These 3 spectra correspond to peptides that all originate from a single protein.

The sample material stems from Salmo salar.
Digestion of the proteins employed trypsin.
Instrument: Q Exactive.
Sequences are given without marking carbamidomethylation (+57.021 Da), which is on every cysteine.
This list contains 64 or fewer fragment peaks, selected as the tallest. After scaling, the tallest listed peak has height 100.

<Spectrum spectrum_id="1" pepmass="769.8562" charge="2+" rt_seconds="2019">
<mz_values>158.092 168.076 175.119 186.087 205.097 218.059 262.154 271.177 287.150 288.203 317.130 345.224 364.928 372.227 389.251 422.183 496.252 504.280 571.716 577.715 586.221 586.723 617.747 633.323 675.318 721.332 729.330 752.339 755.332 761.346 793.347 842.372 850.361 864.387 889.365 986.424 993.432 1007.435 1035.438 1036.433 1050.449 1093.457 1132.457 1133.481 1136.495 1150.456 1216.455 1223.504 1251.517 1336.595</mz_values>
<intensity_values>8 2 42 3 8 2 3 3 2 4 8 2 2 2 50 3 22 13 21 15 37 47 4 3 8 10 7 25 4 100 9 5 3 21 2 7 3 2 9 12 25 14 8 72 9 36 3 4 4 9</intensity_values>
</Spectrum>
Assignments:
158.092	a2
168.076	b2-H2O
175.119	y1
186.087	b2
205.097	internal-GF
271.177	y2-NH3
288.203	y2
372.227	y3-NH3
389.251	y3
504.280	y4
617.747	b11-NH3^2+
633.323	y5
675.318	b6
729.330	b7-NH3
761.346	p-NH3^2+
793.347	y6
864.387	y7
889.365	b8-NH3
993.432	y8
1007.435	a9
1035.438	b9
1050.449	y9
1132.457	b10-H2O
1150.456	b10
1223.504	a11
1251.517	b11
1336.595	y11-NH3
Best hit: QGFRGEACEDTLR (99%)
Likely also present: VGCEGGEEGLECSR [z=2] - b3 317.130, y3 422.183, y6 721.332, y9 1036.433, y10 1093.457

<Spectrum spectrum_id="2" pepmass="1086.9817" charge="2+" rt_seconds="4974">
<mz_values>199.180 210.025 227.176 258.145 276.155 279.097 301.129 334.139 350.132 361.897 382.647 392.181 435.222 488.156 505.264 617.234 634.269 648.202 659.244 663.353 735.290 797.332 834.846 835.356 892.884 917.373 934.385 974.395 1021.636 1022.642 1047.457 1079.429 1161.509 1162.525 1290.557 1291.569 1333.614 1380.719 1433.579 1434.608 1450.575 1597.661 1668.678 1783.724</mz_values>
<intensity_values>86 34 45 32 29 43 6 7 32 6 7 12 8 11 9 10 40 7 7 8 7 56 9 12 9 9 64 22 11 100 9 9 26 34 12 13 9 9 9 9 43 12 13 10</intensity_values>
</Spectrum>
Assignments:
199.180	a2
227.176	b2
258.145	y2-H2O
276.155	y2
279.097	internal-YD
301.129	internal-HY
334.139	internal-DAF
350.132	internal-YDA
392.181	internal-IYD
505.264	b4
617.234	y5-NH3
634.269	y5
797.332	y6
834.846	y13^2+
917.373	y7-NH3
934.385	y7
1047.457	y8
1161.509	y9
1290.557	y10
1291.569	y10 isotope
1433.579	y11-NH3
1450.575	y11
1597.661	y12
1668.678	y13
1783.724	y14
Best hit: LIYDAFCENLHYNEDEK (99%)

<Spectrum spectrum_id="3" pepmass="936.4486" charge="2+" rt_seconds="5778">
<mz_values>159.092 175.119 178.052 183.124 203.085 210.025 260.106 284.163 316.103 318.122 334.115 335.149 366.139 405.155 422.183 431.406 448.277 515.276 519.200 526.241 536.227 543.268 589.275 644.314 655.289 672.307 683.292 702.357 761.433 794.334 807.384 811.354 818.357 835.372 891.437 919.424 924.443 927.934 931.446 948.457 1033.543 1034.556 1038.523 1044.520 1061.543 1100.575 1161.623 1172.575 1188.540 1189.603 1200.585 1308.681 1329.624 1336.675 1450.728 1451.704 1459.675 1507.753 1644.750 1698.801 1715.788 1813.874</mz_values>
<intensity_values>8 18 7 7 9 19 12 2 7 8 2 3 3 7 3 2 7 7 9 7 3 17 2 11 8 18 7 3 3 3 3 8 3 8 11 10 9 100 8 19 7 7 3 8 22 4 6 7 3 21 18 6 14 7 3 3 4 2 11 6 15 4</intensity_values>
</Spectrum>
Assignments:
159.092	imm W
175.119	y1
318.122	y2-NH3
335.149	y2
405.155	y3-NH3
422.183	y3
515.276	a4
519.200	y4-NH3
526.241	b4-NH3
536.227	y4
543.268	b4
644.314	a5
655.289	b5-NH3
672.307	b5
683.292	y5
794.334	y6-NH3
807.384	a6
811.354	y6
818.357	b6-NH3
835.372	b6
924.443	y7
927.934	p-NH3^2+
931.446	b7-NH3
948.457	b7
1033.543	a8
1044.520	b8-NH3
1061.543	b8
1172.575	b9-NH3
1189.603	b9
1200.585	y9
1308.681	a10
1329.624	y10
1336.675	b10
1450.728	b11
1644.750	y12
1715.788	y13
Best hit: RAWEEYLLQFNSCR (99%)

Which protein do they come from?
Complement component C8 alpha chain (c8a, A0A1S3LZ65).

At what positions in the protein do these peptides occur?
LIYDAFCENLHYNEDEK (220-236), RAWEEYLLQFNSCR (517-530), QGFRGEACEDTLR (553-565).

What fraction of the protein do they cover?
Covered residues: 44/615 (7%).